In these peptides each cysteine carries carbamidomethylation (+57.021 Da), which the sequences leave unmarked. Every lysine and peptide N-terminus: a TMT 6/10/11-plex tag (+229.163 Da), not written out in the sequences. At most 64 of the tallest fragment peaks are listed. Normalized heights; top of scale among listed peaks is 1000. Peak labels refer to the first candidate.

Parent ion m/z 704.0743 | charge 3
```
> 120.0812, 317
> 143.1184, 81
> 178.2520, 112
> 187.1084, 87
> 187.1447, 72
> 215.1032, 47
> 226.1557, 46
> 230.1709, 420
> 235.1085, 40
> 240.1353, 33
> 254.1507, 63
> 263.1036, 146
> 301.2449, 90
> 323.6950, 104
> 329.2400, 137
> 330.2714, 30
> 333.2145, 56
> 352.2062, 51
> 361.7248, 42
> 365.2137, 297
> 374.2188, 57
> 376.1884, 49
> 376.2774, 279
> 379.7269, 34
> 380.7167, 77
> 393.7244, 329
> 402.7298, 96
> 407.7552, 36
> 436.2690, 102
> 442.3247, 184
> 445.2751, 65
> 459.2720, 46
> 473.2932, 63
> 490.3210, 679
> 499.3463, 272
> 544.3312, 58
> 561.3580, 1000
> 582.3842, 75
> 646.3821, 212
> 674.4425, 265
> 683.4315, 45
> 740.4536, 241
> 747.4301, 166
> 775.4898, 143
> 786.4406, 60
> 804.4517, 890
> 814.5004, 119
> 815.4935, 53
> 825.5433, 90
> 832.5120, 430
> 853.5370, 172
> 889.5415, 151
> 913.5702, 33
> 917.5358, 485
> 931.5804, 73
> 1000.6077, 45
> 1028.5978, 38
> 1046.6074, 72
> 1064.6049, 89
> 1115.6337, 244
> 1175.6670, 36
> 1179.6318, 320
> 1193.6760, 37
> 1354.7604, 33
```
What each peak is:
mz,ion
561.3580,y3+
804.4517,b6+
490.3210,y2+
917.5358,b7+
832.5120,y6+
230.1709,cleaved tag
1179.6318,b9+
120.0812,imm. F
376.2774,y1+
499.3463,b3+
674.4425,y4+
1115.6337,b9-CH4SO+
740.4536,b6-CH4SO+
646.3821,b4+
442.3247,b2+
853.5370,b7-CH4SO+
747.4301,b5+
889.5415,a7+
263.1036,int(FD)
775.4898,y5+
329.2400,b1+
814.5004,y6-H2O+
301.2449,a1+
1064.6049,b8+
187.1084,int(DV-CO)
582.3842,b4-CH4SO+
931.5804,y7+
1046.6074,y8+
473.2932,y2-NH3+
786.4406,b6-H2O+
544.3312,y3-NH3+
815.4935,y6-NH3+
376.1884,int(IFD)
215.1032,int(DV)
1000.6077,b8-CH4SO+
683.4315,b5-CH4SO+
235.1085,int(FD-CO)
1028.5978,y8-H2O+
1193.6760,y9+
407.7552,y6-H2O++
1175.6670,y9-H2O+
913.5702,y7-H2O+
First choice: VLGM[Oxidation]TGIFDVGTLANK (99%)
PTMs: oxidation on M4 | Molecular formula: C89[13C]8H162N20[15N]2O27S | Monoisotopic mass: 2109.1910 Da | Precursor mass error: +4.8 ppm | Share of listed intensity explained: 81% | Bonds covered: 15 of 15 | Protein match: Aldehyde oxidase and xanthine dehydrogenase molybdopterin binding (Dhaf_3146, B8G1B6) | Residues the ladder does not order: none

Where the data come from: The sample originates from Desulfitobacterium hafniense DCB-2. Conditions of this sample: strain: DCB-2; material: cells; extract: OFF-Gel peptide fraction; fraction: 04. Proteins were digested with trypsin. Acquired on Orbitrap Fusion Lumos with HCD.